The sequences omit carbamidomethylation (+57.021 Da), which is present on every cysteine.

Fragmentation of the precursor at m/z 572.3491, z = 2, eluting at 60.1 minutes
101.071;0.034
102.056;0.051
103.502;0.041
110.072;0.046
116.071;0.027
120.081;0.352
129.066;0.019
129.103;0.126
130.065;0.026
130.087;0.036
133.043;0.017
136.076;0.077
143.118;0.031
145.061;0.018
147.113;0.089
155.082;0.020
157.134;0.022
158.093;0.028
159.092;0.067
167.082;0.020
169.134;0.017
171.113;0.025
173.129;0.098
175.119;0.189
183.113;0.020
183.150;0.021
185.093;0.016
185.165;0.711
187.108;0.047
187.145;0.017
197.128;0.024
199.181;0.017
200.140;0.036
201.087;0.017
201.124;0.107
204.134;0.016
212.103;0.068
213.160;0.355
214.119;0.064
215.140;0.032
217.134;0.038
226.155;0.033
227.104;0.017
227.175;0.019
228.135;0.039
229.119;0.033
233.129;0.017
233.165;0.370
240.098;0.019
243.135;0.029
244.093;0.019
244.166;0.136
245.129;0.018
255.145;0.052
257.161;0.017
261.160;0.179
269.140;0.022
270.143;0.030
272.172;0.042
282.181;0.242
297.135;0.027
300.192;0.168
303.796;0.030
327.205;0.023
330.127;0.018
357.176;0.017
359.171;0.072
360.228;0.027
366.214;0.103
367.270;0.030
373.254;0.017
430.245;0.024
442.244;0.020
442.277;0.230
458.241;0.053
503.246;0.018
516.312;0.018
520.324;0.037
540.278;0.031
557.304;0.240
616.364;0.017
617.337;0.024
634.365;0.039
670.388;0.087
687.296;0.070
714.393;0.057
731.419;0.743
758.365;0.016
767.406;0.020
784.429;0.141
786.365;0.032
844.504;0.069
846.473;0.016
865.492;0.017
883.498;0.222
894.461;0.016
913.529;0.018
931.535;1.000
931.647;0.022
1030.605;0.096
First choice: IVSLPNFVVR
Assignment confidence: very strong
Other possibilities: nothing close
PTMs: none | Theoretical neutral mass: 1142.6812 Da | Error: +2.2 ppm | Bond coverage: 8 of 9 | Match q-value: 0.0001 | Specificity: one end was not made by the enzyme
Peak identities: imm. F (120.08) | y1-NH3+ (158.09) | int(SL-CO) (173.13) | y1+ (175.12) | int(SL-H2O) (183.11) | a2+ (185.17) | int(VS) (187.11) | int(SL) (201.12) | int(PN) (212.10) | b2+ (213.16) | y2-NH3+ (257.16) | b3-H2O+ (282.18) | b3+ (300.19) | int(PNF) (359.17) | y6++ (366.21) | y3+ (373.25) | int(PNFV) (458.24) | y4+ (520.32) | int(PNFVV) (557.30) | y5-NH3+ (617.34) | y5+ (634.37) | y6-NH3+ (714.39) | y6+ (731.42) | y7+ (844.50) | y8-H2O+ (913.53) | y8+ (931.54) | y9+ (1030.61)

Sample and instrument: Sample: Actinia fragacea. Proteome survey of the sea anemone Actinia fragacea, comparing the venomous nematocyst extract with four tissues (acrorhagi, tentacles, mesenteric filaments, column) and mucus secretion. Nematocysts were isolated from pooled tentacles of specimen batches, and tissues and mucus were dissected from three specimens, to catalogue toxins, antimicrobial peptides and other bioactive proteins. Experimental condition: extract: SDT buffer protein extract, trypsin digest. The digest was prepared with trypsin. Instrument and fragmentation method: Q Exactive HF, HCD.